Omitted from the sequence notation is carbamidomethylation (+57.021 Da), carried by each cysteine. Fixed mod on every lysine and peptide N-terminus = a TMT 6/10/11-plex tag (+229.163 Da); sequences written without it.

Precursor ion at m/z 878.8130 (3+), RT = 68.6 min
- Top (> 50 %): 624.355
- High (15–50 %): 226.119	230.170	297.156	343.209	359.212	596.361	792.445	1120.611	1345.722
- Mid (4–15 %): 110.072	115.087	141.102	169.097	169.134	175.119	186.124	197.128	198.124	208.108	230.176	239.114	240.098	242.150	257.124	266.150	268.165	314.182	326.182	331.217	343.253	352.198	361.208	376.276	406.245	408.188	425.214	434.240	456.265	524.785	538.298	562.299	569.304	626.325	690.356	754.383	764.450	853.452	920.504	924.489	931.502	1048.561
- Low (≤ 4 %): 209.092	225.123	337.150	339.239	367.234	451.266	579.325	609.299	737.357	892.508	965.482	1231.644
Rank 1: EPPAPAQQLQPQPVAVQGPEPAR - very strong
Mods: only the fixed ones; Theoretical neutral mass: 2633.4128 Da; Intensity explained: 82%; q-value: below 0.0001; Precursor neutral mass: 2633.417 Da; Stretches of unproven order: P3-A4, P5-A6, L9-Q10, P11-Q12, P13-V14, P19-E20, P21-A22
Marked peaks: y1 +R (175.119), y3 +PA (343.209), y5 +PE (569.304), y6 +G (626.325), y7 +Q (754.383), y8 +V (853.452), y9 +A (924.489), y11 +PV (1120.611), y13 +PQ (1345.722), b1 +E (359.212), b2 +P (456.265), b4 +PA (624.355), b6 +PA (792.445), b7 +Q (920.504), b8 +Q (1048.561), y3-NH3 (326.182), y6-NH3 (609.299), y7-NH3 (737.357), y12-NH3 (1231.644), a1 (331.217), a4 (596.361), a6 (764.450), a7 (892.508), int(PA-CO) (141.102), int(PA) (169.097), int(PV-CO) (169.134), int(PV) (197.128), int(QP-CO) (198.124), int(QP) (226.119), int(QL) (242.150), int(QQ) (257.124), int(PPA) (266.150), int(PVA) (268.165), int(PAQ) (297.156), int(PVAV) (367.234), int(PAQQ) (425.214), int(PPAPA) (434.240), int(PAQQL) (538.298), int(PPAPAQ) (562.299), whole tag (230.170)

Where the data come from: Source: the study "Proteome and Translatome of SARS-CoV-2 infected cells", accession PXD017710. Material from Homo sapiens was analysed. Sample details: run type: fraction series; material: cells; fraction: 3. The peptides come from proteins digested with trypsin. Fragmentation: HCD; instrument: Q Exactive HF.